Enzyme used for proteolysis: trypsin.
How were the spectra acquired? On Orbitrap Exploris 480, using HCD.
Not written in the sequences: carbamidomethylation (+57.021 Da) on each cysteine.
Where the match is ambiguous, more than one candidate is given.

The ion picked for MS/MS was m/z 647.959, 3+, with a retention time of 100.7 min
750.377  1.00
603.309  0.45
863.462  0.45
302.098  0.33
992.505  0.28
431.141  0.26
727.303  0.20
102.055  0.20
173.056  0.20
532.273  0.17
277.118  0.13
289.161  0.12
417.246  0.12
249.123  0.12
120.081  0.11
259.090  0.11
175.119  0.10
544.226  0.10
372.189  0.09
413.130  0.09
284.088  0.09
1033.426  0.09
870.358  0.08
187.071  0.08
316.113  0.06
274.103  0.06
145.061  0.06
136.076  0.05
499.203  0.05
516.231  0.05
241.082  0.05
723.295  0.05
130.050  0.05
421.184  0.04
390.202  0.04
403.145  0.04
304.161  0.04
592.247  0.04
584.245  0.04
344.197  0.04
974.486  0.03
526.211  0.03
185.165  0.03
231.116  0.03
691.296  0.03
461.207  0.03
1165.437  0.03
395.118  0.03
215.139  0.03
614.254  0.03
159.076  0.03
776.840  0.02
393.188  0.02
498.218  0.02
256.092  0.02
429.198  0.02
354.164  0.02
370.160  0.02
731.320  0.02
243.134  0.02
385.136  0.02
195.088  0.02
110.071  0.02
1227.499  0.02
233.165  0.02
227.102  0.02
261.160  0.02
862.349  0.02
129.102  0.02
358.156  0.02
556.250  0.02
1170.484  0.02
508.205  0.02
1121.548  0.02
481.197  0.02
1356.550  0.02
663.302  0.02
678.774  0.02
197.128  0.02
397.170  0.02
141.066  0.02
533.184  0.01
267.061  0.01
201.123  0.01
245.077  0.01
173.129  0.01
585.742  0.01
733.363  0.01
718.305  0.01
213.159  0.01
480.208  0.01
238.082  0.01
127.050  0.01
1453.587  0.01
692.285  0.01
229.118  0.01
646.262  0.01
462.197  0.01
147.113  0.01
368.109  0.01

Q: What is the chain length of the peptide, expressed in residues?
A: Its length is 16 residues.

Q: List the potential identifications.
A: EFIVPEGHYFMMGDNR
Posterior probability: 0.99
Also possible: none in contention

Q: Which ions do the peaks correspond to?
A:
102.055 → a1
110.071 → imm. H
120.081 → imm. F
136.076 → imm. Y
175.119 → y1
249.123 → a2
277.118 → b2
289.161 → y2
372.189 → b3-H2O
390.202 → b3
421.184 → PEGH internal
461.207 → y4
508.205 → y8-H2O 2+
584.245 → PEGHY internal
585.742 → y9 2+
592.247 → y5
614.254 → y10 2+
678.774 → y11 2+
718.305 → y12-H2O 2+
723.295 → y6
727.303 → y12 2+
776.840 → y13 2+
870.358 → y7
1033.426 → y8
1170.484 → y9
1227.499 → y10
1356.550 → y11
1453.587 → y12
Probable co-eluting peptide: DGEELFADIER, 2+, precursor 647.30. Ions: b2 173.056, b3 302.098, y2 304.161, y3 417.246, b4 431.141, y4 532.273, b5 544.226, y5 603.309, b6 691.296, y6 750.377, y7 863.462, y8 992.505, y9 1121.548